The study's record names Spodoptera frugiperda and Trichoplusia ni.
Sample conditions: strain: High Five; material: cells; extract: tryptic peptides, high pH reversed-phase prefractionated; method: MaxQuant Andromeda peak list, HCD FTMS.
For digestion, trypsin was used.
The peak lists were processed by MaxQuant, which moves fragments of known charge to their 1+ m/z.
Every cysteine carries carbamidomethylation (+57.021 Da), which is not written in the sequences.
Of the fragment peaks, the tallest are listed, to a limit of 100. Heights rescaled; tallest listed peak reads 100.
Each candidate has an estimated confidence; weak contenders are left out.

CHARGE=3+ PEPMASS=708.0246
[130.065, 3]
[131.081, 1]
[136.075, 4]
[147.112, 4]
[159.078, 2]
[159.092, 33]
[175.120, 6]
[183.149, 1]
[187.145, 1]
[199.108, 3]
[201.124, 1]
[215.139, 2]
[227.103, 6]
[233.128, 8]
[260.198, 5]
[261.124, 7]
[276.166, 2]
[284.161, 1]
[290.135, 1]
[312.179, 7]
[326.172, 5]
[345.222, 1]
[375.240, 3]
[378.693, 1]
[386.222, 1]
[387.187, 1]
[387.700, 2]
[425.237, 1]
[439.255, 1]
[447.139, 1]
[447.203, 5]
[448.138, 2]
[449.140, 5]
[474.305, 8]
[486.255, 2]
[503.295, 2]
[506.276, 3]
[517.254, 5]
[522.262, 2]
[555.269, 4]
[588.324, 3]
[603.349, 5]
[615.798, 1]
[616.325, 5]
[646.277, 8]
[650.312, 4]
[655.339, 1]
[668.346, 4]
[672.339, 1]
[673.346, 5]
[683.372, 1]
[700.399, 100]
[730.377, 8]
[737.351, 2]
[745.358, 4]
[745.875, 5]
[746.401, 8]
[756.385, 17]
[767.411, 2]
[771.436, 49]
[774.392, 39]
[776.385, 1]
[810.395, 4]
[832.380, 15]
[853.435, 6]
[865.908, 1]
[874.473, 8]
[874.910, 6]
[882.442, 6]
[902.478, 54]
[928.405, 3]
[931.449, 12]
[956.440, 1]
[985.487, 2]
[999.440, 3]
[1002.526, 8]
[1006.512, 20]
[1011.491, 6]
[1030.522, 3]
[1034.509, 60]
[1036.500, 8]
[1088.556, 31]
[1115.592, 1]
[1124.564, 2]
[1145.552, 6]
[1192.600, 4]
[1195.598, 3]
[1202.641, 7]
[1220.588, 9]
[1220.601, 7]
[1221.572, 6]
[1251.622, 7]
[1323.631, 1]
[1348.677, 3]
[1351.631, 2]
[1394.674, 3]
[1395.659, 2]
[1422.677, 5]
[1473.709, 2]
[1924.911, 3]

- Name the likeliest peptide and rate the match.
  RQTMVGTPYWMAPEVVTR
Probability correct: 0.99

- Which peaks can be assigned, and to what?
  internal GT-CO 131.081, imm Y 136.075, internal GT 159.078, imm W 159.092, y1 175.120, internal TP 199.108, internal VT 201.124, internal PE 227.103, internal PY-CO 233.128, internal PY 261.124, y2 276.166, internal PEV 326.172, y3 375.240, b7-H2O++ 378.693, b7++ 387.700, internal PEVV 425.237, internal PYW 447.203, y4 474.305, b4 517.254, y5 603.349, b5 616.325, b6-H2O 655.339, b6 673.346, y6-NH3 683.372, y6 700.399, y13-NH3++ 745.358, a7 746.401, b7-H2O 756.385, y7 771.436, b7 774.392, b8-H2O 853.435, b15-NH3++ 865.908, y8 902.478, a9 1006.512, b9 1034.509, y9 1088.556, a10 1192.600, b10 1220.588, y10 1251.622, a11 1323.631, y11 1348.677, b11 1351.631, a12 1394.674, b12 1422.677

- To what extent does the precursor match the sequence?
  The expected m/z is 708.0239, making the error +1.0 ppm.

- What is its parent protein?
  non-specific serine/threonine protein kinase (LOC118281939, A0A2H1WZB5, Spodoptera frugiperda), residues 374 to 391 (not unique: other genes encoding it, 1).

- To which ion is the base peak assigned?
  The peak at m/z 700.399 is the ion y6, which here means the last 6 residues (PEVVTR), charge 1+.

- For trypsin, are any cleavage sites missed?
  1, located after R1.